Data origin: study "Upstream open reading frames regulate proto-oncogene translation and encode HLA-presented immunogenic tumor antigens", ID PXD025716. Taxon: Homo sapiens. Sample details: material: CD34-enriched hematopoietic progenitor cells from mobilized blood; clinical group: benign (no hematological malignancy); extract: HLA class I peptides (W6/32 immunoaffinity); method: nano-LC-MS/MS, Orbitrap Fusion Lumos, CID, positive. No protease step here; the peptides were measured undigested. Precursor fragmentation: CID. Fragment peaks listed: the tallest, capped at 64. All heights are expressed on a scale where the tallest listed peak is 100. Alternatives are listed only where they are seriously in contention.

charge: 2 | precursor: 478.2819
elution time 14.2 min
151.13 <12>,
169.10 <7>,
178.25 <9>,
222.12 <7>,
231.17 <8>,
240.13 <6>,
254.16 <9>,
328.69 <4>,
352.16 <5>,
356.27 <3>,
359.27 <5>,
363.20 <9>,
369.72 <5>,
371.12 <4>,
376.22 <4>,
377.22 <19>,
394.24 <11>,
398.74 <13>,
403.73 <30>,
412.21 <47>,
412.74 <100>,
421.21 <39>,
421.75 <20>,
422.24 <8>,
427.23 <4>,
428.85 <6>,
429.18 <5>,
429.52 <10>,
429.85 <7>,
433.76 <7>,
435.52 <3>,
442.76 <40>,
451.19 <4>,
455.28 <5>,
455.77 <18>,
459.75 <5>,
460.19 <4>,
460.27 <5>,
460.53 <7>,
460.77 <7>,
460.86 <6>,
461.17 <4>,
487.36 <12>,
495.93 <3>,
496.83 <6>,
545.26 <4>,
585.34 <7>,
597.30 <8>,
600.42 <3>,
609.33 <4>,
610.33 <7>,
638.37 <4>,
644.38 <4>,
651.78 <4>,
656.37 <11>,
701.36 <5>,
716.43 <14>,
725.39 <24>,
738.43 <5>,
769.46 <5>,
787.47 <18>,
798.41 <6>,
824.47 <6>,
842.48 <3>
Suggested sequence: APAGGDKKVI, probability 0.99
Molecular formula: C42H74N12O13
Calculated mass: 954.5498 Da
Matched intensity: 47%
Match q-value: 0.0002
From protein: Y-box-binding protein 1 (YBX1, P67809)
Location: 46-55
Organism: Homo sapiens
Observed mass: 954.549 Da
Stretches of unproven order: G4-D6
Assigned peaks:
169.10	b2
222.12	b3-H2O
231.17	y2
240.13	b3
356.27	int KKV
359.27	y3
363.20	b8++
394.24	y8++
403.73	b9-H2O++
412.74	b9++
433.76	y9-H2O++
442.76	y9++
451.19	b6-H2O
487.36	y4
597.30	b7
716.43	y7
725.39	b8
769.46	y8-H2O
787.47	y8
824.47	b9